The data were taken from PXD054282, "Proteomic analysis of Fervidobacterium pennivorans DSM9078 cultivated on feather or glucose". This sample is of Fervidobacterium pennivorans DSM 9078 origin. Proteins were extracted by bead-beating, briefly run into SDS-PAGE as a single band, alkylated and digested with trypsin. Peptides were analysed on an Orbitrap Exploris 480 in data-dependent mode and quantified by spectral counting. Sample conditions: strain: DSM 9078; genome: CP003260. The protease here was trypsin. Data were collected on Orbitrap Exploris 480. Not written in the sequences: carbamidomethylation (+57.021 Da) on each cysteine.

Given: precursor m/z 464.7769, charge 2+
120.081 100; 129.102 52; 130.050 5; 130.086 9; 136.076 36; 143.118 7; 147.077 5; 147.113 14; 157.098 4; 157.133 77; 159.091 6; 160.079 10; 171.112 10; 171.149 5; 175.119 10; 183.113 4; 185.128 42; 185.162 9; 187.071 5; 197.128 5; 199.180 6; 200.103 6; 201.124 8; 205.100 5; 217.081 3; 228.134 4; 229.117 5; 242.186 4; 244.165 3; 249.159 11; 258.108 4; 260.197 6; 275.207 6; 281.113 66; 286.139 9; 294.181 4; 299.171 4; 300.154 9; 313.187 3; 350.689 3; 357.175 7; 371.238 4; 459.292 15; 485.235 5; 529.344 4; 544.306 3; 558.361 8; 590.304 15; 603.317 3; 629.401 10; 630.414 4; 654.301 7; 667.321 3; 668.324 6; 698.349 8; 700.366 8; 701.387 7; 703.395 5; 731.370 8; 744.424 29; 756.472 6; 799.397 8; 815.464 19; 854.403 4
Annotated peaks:
147.113 y1 +K
260.197 y2 +I
459.292 y4 +AQ
558.361 y5 +V
629.401 y6 +A
744.424 y7 +D
815.464 y8 +A
185.128 b2 +LA
300.154 b3 +D
129.102 y1-18
130.086 y1-17
242.186 y2-18
157.133 a2
258.108 internal-ADA
286.139 internal-DAV
299.171 internal-VAQ
313.187 internal-AQI
357.175 internal-ADAV
Assignment: LADAVAQIK (0.99)
Mods: none | Chemical formula: C41H73N11O13 | Precursor error: +0.3 ppm | Share of listed intensity explained: 41% | Cleavages seen: 7 of 8 | Source protein: Maltose-binding periplasmic protein (Ferpe_0984, H9UC51) | Position in protein: 383-391 | Observed mass: 927.539 Da